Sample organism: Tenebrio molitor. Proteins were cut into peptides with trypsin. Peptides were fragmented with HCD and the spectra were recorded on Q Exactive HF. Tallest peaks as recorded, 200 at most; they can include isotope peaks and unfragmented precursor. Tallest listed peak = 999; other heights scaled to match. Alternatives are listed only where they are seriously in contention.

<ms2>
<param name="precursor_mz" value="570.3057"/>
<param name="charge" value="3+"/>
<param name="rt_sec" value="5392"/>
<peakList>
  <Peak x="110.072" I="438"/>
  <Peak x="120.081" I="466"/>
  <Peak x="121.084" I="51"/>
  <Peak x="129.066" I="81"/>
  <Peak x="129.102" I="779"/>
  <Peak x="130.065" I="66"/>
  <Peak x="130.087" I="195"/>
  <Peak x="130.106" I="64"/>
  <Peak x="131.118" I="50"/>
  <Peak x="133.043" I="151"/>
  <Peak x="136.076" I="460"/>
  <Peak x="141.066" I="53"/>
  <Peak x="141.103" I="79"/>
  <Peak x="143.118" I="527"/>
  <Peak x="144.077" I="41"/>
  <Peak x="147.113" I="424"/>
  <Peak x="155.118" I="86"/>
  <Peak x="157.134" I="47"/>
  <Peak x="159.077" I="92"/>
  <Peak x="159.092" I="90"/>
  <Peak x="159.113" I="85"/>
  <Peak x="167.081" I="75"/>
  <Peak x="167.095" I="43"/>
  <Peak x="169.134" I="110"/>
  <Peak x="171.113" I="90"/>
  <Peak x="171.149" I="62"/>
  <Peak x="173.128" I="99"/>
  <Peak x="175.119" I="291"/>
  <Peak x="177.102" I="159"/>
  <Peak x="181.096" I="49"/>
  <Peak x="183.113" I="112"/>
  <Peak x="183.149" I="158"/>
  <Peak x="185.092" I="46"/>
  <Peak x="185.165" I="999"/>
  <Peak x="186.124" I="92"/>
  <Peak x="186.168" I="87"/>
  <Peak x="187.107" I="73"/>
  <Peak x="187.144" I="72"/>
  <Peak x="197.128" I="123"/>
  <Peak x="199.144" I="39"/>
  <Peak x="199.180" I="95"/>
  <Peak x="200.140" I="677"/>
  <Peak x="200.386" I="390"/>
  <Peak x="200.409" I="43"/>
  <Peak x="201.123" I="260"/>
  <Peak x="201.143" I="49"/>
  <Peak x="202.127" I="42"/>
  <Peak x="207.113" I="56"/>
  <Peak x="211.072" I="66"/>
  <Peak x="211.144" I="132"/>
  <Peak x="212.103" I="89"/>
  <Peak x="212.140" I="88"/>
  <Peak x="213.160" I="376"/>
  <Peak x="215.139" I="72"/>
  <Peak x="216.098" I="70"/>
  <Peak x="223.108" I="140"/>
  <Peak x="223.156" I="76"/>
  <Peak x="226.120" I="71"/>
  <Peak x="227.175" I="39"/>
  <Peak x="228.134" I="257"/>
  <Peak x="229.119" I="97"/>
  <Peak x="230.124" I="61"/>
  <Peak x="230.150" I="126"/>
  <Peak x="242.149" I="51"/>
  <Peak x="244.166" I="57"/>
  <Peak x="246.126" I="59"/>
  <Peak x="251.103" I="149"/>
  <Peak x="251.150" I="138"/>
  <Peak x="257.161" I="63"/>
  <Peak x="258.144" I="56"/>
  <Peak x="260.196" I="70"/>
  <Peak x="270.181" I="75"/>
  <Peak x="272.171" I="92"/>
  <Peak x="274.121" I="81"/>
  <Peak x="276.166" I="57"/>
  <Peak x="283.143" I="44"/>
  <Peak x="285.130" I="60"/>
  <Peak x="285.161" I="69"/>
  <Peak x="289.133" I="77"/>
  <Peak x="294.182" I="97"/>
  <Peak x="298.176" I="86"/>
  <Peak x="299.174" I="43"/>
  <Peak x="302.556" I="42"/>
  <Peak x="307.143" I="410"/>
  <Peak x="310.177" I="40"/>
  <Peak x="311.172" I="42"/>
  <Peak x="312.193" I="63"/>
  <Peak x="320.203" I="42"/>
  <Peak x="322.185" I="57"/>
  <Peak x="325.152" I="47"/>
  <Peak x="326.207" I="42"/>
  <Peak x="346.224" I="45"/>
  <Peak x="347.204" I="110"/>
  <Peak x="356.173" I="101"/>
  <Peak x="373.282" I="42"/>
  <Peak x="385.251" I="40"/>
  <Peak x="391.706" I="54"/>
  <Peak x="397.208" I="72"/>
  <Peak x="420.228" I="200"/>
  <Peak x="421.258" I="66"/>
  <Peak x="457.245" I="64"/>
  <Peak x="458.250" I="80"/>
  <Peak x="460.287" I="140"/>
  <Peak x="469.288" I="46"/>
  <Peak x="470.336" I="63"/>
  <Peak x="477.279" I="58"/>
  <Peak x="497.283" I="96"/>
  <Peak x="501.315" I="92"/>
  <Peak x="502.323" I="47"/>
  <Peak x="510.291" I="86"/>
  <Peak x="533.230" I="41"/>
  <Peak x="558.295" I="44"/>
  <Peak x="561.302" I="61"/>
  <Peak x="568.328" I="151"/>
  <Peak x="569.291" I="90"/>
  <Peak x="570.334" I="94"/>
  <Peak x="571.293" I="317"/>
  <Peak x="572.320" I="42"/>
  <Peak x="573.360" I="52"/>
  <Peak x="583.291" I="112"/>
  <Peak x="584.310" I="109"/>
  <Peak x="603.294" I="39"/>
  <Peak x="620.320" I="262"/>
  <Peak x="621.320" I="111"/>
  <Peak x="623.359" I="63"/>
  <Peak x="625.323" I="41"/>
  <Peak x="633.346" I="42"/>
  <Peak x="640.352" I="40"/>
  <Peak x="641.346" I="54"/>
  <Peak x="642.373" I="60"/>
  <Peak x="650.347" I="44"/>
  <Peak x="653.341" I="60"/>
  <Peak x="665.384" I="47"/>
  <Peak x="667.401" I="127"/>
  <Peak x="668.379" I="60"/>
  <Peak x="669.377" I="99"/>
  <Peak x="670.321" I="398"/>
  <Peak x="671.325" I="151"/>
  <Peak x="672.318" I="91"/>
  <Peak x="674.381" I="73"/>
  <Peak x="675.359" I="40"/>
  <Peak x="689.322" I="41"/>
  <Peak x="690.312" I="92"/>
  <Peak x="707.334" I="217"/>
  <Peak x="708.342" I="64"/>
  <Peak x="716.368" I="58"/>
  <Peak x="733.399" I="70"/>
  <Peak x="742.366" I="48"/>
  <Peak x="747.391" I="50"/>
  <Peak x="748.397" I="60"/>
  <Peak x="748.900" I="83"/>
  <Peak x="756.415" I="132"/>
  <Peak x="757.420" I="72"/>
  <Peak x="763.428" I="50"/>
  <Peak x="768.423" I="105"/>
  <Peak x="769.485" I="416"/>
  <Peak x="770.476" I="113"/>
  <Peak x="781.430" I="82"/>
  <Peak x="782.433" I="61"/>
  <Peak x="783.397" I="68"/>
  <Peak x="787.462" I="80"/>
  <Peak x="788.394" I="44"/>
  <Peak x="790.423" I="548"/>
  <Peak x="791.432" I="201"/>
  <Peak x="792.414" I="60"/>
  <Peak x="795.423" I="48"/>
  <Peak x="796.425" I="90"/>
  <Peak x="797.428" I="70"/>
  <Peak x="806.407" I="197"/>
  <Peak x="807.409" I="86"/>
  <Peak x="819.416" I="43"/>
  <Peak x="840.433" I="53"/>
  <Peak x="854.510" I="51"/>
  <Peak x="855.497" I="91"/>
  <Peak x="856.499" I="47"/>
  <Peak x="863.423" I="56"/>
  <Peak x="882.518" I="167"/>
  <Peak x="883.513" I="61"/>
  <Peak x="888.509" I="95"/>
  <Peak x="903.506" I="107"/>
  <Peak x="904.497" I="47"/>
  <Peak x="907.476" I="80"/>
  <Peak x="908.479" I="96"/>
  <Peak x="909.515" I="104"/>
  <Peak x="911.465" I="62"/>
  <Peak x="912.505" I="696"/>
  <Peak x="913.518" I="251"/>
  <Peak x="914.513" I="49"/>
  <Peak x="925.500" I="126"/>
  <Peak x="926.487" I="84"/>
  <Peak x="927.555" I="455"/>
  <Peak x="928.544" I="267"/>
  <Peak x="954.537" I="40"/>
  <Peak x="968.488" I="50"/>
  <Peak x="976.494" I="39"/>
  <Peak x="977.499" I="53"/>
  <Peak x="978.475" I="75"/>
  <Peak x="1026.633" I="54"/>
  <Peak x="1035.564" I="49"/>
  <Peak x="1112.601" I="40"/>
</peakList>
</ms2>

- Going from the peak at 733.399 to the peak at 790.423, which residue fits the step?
  The difference is 57.024, which corresponds to glycine (G), residue mass 57.021.

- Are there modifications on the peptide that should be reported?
  Yes: carbamidomethylation on C11.

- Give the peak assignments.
  120.08 F immonium, 121.08 F immonium 13C, 133.04 C(cam) immonium, 175.12 y1, 212.14 b2-H2O, 230.15 b2, 276.17 y2, 347.20 y3, 460.29 y4, 603.29 y5-NH3, 620.32 y5, 621.32 y5 13C, 625.32 b11^2, 689.32 b6-H2O, 690.31 b6-NH3, 707.33 b6, 708.34 b6 13C, 716.37 y6-NH3, 733.40 y6, 788.39 b7-H2O, 790.42 y7, 791.43 y7 13C, 806.41 b7, 807.41 b7 13C, 903.51 y8

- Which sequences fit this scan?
    KTFDTNVIGLC[Carbamidomethyl]IATR (confidence 99%)

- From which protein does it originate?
  Uncharacterized protein (GEV33_007697, A0A8J6LAU3), residues 239 to 253.

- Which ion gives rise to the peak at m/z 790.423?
  m/z 790.423 represents y7, namely the last 7 residues (GLCIATR), charge 1+.

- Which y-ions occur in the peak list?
  y1, y2, y3, y4, y5, y6, y7 and y8.

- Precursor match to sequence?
  Since the calculated m/z is 570.3065, the error works out to -1.5 ppm.